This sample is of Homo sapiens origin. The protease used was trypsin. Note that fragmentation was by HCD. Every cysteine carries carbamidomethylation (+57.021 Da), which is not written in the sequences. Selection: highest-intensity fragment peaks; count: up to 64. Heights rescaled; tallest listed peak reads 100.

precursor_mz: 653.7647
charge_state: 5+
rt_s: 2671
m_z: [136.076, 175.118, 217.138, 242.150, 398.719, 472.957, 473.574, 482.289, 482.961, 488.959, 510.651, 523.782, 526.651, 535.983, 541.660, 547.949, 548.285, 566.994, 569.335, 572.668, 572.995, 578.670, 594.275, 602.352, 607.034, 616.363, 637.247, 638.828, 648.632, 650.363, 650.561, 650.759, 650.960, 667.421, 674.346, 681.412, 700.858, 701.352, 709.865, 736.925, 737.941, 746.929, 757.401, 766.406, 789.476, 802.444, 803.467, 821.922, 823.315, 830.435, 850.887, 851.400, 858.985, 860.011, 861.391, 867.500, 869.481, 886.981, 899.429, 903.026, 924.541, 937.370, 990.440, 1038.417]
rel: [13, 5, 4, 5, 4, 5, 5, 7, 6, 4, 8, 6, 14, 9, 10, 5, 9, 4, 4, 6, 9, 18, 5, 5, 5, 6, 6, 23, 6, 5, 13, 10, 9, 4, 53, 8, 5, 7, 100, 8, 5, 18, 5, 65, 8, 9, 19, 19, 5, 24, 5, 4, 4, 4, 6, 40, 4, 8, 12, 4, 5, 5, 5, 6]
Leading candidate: AITARRQHLKSVMLQIAATELEKEESRR
Probability correct: 90%
Mods: none
Calculated monoisotopic mass: 3263.7885 Da
Mass error: -0.4 ppm
From protein: Troponin I, fast skeletal muscle (TNNI2, P48788)
Position in protein: 10-37
Protein's organism: Homo sapiens
Annotated peaks:
175.118 y1
242.150 internal LQ
473.574 y12^3
523.782 y8^2
535.983 b14^3
578.670 b15^3
616.363 b16^3
638.828 y10^2
650.363 precursor-NH3^5
650.561 precursor-NH3^5 M+1
650.759 precursor-NH3^5 M+2
650.960 precursor-NH3^5 M+3
674.346 y11^2
681.412 b12^2
700.858 y12-H2O^2
701.352 y12-NH3^2
709.865 y12^2
746.929 b13^2
757.401 y13-H2O^2
766.406 y13^2
803.467 b14^2
821.922 y14-NH3^2
830.435 y14^2
858.985 b15-NH3^2
867.500 b15^2
886.981 y15^2